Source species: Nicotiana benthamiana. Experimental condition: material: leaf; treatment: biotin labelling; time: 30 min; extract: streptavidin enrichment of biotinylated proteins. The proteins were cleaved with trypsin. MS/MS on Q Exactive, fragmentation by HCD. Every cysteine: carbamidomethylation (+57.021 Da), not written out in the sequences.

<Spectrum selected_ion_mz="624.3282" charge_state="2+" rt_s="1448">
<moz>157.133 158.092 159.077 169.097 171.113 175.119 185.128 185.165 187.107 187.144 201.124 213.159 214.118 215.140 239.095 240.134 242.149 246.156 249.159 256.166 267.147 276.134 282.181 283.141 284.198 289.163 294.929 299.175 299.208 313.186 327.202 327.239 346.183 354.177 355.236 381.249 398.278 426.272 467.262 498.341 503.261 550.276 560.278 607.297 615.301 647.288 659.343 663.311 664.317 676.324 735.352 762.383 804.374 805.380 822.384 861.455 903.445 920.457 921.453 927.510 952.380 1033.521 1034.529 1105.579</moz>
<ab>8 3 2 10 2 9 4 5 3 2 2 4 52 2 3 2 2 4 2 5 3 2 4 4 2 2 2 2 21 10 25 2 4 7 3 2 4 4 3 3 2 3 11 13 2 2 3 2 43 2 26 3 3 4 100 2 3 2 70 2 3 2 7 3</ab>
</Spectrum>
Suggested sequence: AAAIVSAGGGFGGGR, 99%
Modifications: none
Formula: C53H86N18O17
Monoisotopic mass: 1246.6418 Da
Matched intensity: 81%
Cleavages seen: 11 of 14
Observed mass: 1246.642 Da
What each peak is: 175.119 = y1; 289.163 = y3; 346.183 = y4; 550.276 = y6; 607.297 = y7; 664.317 = y8; 735.352 = y9; 822.384 = y10; 921.453 = y11; 1034.529 = y12; 1105.579 = y13; 214.118 = b3; 327.202 = b4; 426.272 = b5; 158.092 = y1-17; 647.288 = y8-17; 804.374 = y10-18; 903.445 = y11-18; 299.208 = a4; 398.278 = a5; 157.133 = int AI-28; 159.077 = int SA; 169.097 = int VS-18; 185.128 = int AI; 185.165 = int IV-28; 187.107 = int VS; 213.159 = int IV; 256.166 = int AAI; 284.198 = int AIV; 355.236 = int AAIV